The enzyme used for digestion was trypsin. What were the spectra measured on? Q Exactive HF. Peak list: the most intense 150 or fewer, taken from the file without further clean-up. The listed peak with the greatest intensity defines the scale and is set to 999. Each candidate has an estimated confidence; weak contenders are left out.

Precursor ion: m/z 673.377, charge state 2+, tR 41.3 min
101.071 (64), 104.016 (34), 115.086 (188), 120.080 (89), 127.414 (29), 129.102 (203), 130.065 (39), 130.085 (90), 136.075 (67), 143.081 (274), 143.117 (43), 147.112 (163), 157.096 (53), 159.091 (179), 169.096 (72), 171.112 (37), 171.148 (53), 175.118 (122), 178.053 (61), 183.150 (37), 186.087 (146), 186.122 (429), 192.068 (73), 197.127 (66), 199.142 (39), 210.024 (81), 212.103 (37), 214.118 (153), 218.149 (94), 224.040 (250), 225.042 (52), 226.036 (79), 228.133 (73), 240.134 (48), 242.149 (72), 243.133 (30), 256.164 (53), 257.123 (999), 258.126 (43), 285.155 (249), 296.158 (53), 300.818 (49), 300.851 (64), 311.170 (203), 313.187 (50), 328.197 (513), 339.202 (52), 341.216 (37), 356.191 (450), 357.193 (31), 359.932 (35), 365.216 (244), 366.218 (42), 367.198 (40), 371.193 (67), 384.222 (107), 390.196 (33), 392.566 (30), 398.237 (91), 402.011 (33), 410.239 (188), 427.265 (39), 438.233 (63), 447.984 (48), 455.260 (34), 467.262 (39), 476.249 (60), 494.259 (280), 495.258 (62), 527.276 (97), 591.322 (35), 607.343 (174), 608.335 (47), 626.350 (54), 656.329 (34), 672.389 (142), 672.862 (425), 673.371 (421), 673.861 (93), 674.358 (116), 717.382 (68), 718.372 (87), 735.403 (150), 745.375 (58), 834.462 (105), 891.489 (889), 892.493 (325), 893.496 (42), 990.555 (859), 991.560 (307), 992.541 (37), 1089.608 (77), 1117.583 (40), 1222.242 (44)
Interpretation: AANVVGVQIEFAK
Probability: 0.99
Elemental formula: C61H100N16O18
Bonds covered: 11 of 12
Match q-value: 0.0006
Neutral mass: 1344.739 Da
Residues the ladder does not order: none
Peak identities: {"257.123": "b3+", "891.489": "y8+", "990.555": "y9+", "328.197": "a4+", "356.191": "b4+", "186.122": "int. NV-CO", "673.371": "parent++", "892.493": "y8+ iso1", "991.560": "y9+ iso1", "494.259": "y4+", "143.081": "b2+", "285.155": "int. ANV", "365.216": "y3+", "129.102": "y1-H2O+", "115.086": "a2+", "607.343": "y5+", "147.112": "y1+", "214.118": "int. NV", "735.403": "y6+", "186.087": "int. AN", "384.222": "int. ANVV", "834.462": "y7+", "218.149": "y2+", "398.237": "int. GVQI", "130.085": "y1-NH3+", "120.080": "imm F", "718.372": "y6-NH3+", "228.133": "int. VQ", "242.149": "int. QI", "717.382": "y6-H2O+", "371.193": "int. QIE", "101.071": "imm Q", "438.233": "b5-NH3+", "476.249": "y4-H2O+", "157.096": "int. VG", "256.164": "int. VVG", "171.148": "int. VV-CO", "313.187": "int. NVV", "258.126": "b3+ iso1", "893.496": "y8+ iso2", "366.218": "y3+ iso1", "427.265": "a5+", "199.142": "int. VV", "341.216": "int. VQI", "455.260": "b5+", "357.193": "b4+ iso1", "243.133": "int. IE"}